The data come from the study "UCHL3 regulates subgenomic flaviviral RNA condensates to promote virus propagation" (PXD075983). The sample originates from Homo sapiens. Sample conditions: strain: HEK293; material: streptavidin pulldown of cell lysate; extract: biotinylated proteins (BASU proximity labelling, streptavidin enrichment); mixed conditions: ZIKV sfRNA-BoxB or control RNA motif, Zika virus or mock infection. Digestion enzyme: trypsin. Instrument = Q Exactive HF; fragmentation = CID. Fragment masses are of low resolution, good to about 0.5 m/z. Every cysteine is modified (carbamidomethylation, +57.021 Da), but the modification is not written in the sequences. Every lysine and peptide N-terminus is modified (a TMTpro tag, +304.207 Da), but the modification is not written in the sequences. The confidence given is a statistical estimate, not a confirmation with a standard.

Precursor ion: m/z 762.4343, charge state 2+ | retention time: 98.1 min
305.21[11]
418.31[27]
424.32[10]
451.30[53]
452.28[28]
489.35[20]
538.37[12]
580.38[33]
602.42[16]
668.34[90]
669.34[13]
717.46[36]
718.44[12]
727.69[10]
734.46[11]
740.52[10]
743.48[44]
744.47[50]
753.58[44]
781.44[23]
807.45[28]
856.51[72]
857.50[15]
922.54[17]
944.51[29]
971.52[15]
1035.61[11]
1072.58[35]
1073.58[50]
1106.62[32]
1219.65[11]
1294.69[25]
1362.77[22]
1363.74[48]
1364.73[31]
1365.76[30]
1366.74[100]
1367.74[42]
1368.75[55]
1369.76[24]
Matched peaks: {"451.30": "y1 +K", "580.38": "y2 +E", "743.48": "y3 +Y", "856.51": "y4 +I", "971.52": "y5 +D", "1072.58": "y6 +T", "452.28": "b1 +F", "668.34": "b3 +TD", "781.44": "b4 +I", "944.51": "b5 +Y", "1073.58": "b6 +E", "424.32": "a1", "753.58": "precursor-H2O^2", "669.34": "b3 M+1", "857.50": "y4 M+1"}
Best candidate: FTDIYEK (99%)
Mods: only the fixed ones; Chemical formula: C59[13C]14H112N10[15N]4O20; Calculated monoisotopic mass: 1522.8528 Da; Backbone bonds with an ion: 6 of 6; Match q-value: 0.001; Source protein: Meiosis regulator and mRNA stability factor 1 (MARF1, Q9Y4F3); Residues: 900-906; Protein's organism: Homo sapiens; Observed mass: 1522.854 Da